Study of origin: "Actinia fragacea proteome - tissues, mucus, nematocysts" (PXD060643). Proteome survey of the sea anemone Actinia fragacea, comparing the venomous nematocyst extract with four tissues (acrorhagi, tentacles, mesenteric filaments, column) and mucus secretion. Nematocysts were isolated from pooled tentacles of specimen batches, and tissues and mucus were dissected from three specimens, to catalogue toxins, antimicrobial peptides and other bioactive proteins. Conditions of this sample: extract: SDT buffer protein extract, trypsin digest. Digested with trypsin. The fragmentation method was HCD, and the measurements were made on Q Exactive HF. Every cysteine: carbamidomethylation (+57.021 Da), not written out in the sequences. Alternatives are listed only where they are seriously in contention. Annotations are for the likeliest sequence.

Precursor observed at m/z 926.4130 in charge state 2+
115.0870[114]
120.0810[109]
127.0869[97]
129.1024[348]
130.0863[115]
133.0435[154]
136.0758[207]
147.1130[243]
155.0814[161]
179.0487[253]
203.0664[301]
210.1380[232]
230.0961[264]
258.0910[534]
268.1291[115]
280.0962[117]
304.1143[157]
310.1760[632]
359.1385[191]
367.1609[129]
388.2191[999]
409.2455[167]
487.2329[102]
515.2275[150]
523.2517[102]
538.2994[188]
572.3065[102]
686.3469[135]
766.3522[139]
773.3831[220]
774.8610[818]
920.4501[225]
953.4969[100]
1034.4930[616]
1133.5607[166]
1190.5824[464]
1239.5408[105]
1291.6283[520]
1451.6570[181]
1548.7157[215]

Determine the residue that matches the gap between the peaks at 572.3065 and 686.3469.
The residue matching the gap of 114.0404 is asparagine (N), residue mass 114.0429.

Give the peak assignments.
147.1130,y1 +K
310.1760,y2 +Y
409.2455,y3 +V
572.3065,y4 +Y
686.3469,y5 +N
773.3831,y6 +S
920.4501,y7 +F
1034.4930,y8 +N
1133.5607,y9 +V
1190.5824,y10 +G
1291.6283,y11 +T
1451.6570,y12 +C
1548.7157,y13 +P
774.8610,y13^2+
203.0664,b2 +SD
304.1143,b3 +T
129.1024,y1-H2O
130.0863,y1-NH3
766.3522,y13-NH3^2+
230.0961,int PC-CO
258.0910,int PC
359.1385,int TPC
515.2275,int PCTGV
120.0810,Imm-F
133.0435,Imm-C(cam)
136.0758,Imm-Y

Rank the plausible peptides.
SDTPCTGVNFSNYVYK
Est. probability: 0.99

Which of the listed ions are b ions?
b2 and b3.

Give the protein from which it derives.
Uncharacterized protein LOC116294312 (LOC116294312, A0A6P8HQA9, Actinia tenebrosa), residues 154 to 169.